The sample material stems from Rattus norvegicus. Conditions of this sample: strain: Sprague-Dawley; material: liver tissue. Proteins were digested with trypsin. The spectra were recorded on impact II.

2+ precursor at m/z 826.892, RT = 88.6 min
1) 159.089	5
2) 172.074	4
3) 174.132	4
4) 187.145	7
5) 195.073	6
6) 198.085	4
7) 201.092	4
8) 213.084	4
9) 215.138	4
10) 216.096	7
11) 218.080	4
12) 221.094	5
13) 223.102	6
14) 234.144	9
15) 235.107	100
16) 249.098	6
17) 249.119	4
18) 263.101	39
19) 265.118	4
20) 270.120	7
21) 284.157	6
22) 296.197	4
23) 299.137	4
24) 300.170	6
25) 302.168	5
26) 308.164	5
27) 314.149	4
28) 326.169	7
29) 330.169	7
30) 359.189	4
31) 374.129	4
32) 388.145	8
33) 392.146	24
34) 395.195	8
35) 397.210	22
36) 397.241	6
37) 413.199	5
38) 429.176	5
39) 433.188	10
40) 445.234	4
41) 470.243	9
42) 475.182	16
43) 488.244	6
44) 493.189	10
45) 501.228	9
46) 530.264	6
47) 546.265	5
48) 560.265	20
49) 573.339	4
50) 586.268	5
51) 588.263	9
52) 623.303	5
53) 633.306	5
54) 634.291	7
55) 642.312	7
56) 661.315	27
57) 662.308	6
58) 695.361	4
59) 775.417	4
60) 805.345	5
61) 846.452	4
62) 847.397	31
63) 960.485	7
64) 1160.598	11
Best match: DFETLSIWTYYSK
Match confidence: 99%
Calculated monoisotopic mass: 1651.7770 Da; Intensity explained: 59%; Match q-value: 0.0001; Taxon: Rattus norvegicus
Ions assigned: 234.144 (y2); 397.210 (y3); 560.265 (y4); 661.315 (y5); 847.397 (y6); 960.485 (y7); 1160.598 (y9); 263.101 (b2); 392.146 (b3); 493.189 (b4); 374.129 (b3-H2O); 475.182 (b4-H2O); 588.263 (b5-H2O); 235.107 (a2); 187.145 (int(TL-CO)); 215.138 (int(TL)); 265.118 (int(TY)); 300.170 (int(IW)); 159.089 (W immonium)